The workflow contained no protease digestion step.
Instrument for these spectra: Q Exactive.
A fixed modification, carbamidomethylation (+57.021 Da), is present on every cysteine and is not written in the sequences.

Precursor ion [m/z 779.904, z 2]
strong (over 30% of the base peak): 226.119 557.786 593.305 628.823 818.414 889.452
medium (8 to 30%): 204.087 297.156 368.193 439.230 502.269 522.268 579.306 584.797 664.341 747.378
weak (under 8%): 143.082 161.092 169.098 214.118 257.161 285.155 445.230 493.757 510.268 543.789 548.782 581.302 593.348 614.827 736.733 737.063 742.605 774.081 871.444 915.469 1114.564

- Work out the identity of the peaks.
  [(143.08, "y2-18"), (161.09, "y2"), (169.10, "b2"), (214.12, "y3-18"), (226.12, "b3"), (285.16, "y4-18"), (297.16, "int(APQ)"), (368.19, "int(AAPQ)"), (439.23, "int(PQAAA)"), (445.23, "b10^2"), (493.76, "b11^2"), (510.27, "int(PQAAAA)"), (522.27, "int(PSHTV)"), (548.78, "b12-18^2"), (557.79, "b12^2"), (584.80, "b13-17^2"), (593.31, "b13^2"), (628.82, "b14^2"), (664.34, "b15^2"), (747.38, "b8"), (818.41, "b9"), (871.44, "b10-18"), (889.45, "b10"), (1114.56, "b12")]

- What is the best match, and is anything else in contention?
  APGPSHTVAAPQAAAAAA
Certainty: confident, 99%
Not ruled out: none in contention